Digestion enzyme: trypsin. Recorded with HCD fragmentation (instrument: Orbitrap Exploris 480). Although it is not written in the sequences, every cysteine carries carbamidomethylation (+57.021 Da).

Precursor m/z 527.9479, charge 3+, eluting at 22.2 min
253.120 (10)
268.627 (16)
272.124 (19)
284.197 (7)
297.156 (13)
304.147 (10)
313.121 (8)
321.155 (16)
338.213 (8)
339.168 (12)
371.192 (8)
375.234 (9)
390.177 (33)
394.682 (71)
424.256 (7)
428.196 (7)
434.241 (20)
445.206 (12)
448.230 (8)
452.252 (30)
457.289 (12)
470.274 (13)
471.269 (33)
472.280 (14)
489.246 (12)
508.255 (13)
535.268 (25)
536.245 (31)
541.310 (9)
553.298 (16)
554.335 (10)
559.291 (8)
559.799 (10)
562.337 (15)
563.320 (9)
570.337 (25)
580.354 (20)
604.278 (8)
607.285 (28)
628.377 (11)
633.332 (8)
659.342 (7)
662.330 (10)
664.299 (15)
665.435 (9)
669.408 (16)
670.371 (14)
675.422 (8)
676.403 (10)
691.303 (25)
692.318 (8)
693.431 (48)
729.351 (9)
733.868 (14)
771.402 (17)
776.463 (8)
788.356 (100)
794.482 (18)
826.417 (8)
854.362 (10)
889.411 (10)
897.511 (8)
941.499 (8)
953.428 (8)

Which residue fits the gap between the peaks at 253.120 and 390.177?
A difference of 137.057 is observed; it matches histidine (H), residue mass 137.059.

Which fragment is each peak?
ion	m/z
y(2)	253.120
b(7)-H2O^2	338.213
int(PGPS)	339.168
y(3)	390.177
y(7)^2	394.682
y(8)^2	445.206
int(PGPSL)	452.252
y(4)	489.246
int(PSDVH)	536.245
int(PGPSLT)	553.298
b(6)-H2O	562.337
b(6)-NH3	563.320
b(6)	580.354
y(5)	604.278
int(PSDVHA)	607.285
a(7)	665.435
b(7)-H2O	675.422
b(7)-NH3	676.403
y(6)	691.303
b(7)	693.431
b(8)-H2O	776.463
y(7)	788.356
b(8)	794.482
y(8)	889.411

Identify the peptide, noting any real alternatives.
KLPGPSLTPSDVHAY - very high

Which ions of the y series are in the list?
y2, y3, y4, y5, y6, y7 and y8.

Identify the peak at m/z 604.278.
m/z 604.278 = y(5); the last 5 residues (DVHAY), charge 1+.